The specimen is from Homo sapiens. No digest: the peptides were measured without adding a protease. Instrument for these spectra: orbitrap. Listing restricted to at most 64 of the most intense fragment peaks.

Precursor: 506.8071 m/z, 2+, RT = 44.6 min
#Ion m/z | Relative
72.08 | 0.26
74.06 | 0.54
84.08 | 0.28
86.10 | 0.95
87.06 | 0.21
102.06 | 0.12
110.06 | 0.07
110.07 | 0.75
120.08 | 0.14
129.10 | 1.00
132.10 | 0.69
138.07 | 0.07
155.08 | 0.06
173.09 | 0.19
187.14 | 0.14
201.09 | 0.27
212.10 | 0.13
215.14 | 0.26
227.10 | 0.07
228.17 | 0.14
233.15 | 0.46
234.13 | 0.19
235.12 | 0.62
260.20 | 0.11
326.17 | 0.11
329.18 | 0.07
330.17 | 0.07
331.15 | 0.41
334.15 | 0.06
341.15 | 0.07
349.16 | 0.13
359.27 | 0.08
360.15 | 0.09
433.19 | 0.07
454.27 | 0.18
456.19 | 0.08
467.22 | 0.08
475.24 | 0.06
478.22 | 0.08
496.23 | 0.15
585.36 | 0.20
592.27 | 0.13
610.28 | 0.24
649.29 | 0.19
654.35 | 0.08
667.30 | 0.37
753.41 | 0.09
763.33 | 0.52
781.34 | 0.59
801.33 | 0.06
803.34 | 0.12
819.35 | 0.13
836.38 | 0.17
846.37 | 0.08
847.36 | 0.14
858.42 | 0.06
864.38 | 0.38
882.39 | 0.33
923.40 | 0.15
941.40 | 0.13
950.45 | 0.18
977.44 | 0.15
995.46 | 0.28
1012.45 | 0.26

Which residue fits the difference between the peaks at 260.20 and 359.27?
Between the peaks lies a gap of 99.07, matching valine (V), for which the residue mass is 99.07.

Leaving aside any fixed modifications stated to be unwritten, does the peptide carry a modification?
No, there is none to report.

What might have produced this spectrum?
AEVKPEVKI
How sure: 98%
Other contenders: none in contention

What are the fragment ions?
86.10 -> imm. L/I, 132.10 -> y1, 84.08 -> imm. K-NH3, 201.09 -> b2, 72.08 -> imm. V, 585.36 -> y5, 173.09 -> a2, 454.27 -> int EVKP, 102.06 -> imm. E, 326.17 -> int PEV, 260.20 -> y2, 753.41 -> b7, 359.27 -> y3, 654.35 -> b6
Probably mixed in: HPNFNGNTL [z=2] - 233.15 -> y2, 235.12 -> b2, 349.16 -> b3, 496.23 -> b4, 610.28 -> b5, 667.30 -> b6, 781.34 -> b7, 882.39 -> b8